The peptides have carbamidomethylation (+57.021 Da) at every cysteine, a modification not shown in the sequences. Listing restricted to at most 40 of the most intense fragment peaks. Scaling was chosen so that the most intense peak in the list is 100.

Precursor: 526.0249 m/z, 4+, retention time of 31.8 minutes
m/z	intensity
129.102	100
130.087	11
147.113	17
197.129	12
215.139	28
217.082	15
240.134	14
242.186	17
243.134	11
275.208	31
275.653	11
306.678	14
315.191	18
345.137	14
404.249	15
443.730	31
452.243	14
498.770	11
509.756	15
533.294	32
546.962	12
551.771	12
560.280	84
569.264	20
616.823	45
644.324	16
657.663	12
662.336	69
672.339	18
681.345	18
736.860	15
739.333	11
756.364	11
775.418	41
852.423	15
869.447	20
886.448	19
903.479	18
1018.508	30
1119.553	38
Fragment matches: y1-H2O 129.102, y1-NH3 130.087, y1 147.113, int IT-H2O 197.129, int IT 215.139, int TD 217.082, b2 242.186, int EI 243.134, y2 275.208, b5²⁺ 306.678, y3 404.249, y7-NH3²⁺ 443.730, y7²⁺ 452.243, y8²⁺ 509.756, y4 533.294, y9-NH3²⁺ 551.771, y9²⁺ 560.280, y10²⁺ 616.823, y5-H2O 644.324, y5 662.336, y11-H2O²⁺ 672.339, y11²⁺ 681.345, y12-NH3²⁺ 736.860, y6 775.418, b7-NH3 852.423, b7 869.447, y7-NH3 886.448, y7 903.479, y8 1018.508, y9 1119.553
Ranked matches:
#1 LKQQNQEITDQLEEEKK | 0.99
Molecular formula: C88H149N25O34
Mass error: +0.3 ppm
Explained intensity: 86%
Bonds covered: 13 of 16
Organism: Homo sapiens
Stretches of unproven order: L1-K2, Q3-N5

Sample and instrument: Organism: Homo sapiens. Digestion protease: trypsin. The spectra were recorded with HCD fragmentation.